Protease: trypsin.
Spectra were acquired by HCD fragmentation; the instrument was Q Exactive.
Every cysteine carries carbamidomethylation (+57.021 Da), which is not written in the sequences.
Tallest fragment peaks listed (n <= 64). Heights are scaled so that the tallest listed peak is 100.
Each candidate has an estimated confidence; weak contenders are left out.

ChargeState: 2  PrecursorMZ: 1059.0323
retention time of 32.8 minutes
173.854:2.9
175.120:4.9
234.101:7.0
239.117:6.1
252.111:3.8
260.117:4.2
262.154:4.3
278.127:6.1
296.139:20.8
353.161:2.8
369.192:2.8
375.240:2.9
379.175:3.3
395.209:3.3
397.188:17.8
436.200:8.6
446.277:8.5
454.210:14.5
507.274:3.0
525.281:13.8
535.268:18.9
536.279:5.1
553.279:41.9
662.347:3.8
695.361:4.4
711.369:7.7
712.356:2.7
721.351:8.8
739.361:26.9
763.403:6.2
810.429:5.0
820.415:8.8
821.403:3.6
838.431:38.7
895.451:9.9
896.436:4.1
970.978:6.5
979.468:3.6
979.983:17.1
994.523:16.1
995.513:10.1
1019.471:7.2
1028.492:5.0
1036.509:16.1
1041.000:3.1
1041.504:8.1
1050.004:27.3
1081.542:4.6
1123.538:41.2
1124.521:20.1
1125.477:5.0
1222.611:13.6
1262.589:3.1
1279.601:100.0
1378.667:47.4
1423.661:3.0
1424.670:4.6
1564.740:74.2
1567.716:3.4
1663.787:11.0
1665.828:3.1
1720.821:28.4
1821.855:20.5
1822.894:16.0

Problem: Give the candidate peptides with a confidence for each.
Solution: GTHTGVWVGVSGSETSEALSR
Confidence: near certain

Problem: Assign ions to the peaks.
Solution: 553.279: b6+; 1123.538: y11+; 838.431: b8+; 739.361: b7+; 296.139: b3+; 535.268: b6-H2O+; 397.188: b4+; 979.983: y19++; 994.523: b10+; 1036.509: y10+; 454.210: b5+; 525.281: a6+; 1222.611: y12+; 895.451: b9+; 721.351: b7-H2O+; 820.415: b8-H2O+; 436.200: b5-H2O+; 446.277: y4+; 711.369: a7+; 1019.471: y10-NH3+; 970.978: y19-H2O++; 763.403: y7+; 239.117: int TH; 278.127: b3-H2O+; 175.120: y1+; 1081.542: b11+; 262.154: y2+; 662.347: y6+; 979.468: y9+; 395.209: int HTGV; 379.175: b4-H2O+; 1262.589: y13-NH3+; 375.240: y3+; 369.192: a4+